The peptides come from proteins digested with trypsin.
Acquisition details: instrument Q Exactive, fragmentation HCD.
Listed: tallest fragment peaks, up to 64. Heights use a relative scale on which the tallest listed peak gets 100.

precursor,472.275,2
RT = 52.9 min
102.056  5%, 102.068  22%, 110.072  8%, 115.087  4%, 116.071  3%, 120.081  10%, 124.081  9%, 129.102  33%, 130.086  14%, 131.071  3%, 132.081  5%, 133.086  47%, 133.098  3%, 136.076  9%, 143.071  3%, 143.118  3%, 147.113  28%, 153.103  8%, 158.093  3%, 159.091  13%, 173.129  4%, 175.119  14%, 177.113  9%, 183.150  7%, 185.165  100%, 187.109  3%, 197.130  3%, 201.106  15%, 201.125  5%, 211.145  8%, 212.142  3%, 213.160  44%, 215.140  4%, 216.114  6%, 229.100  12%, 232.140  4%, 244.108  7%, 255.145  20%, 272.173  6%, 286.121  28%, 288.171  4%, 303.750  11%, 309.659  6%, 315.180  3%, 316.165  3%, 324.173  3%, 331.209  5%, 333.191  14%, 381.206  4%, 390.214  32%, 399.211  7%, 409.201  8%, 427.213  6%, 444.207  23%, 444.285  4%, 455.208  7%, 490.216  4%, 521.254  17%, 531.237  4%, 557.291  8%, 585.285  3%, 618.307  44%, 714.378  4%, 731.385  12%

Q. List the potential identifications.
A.
1) LVLPMGWK (99%)

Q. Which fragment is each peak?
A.
m/z 147.113: y1
m/z 333.191: y2
m/z 390.214: y3
m/z 521.254: y4
m/z 618.307: y5
m/z 309.659: y5^2
m/z 731.385: y6
m/z 213.160: b2
m/z 129.102: y1-18
m/z 130.086: y1-17
m/z 315.180: y2-18
m/z 316.165: y2-17
m/z 185.165: a2
m/z 183.150: int. LP-28
m/z 201.106: int. PM-28
m/z 211.145: int. LP
m/z 216.114: int. GW-28
m/z 229.100: int. PM
m/z 244.108: int. GW
m/z 286.121: int. PMG
m/z 159.091: W immonium

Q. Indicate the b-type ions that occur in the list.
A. b2.

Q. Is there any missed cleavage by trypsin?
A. The peptide contains none.

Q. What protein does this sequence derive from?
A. Larval serum protein 1 alpha chain (Lsp1alpha, P11995), residues 703 to 710.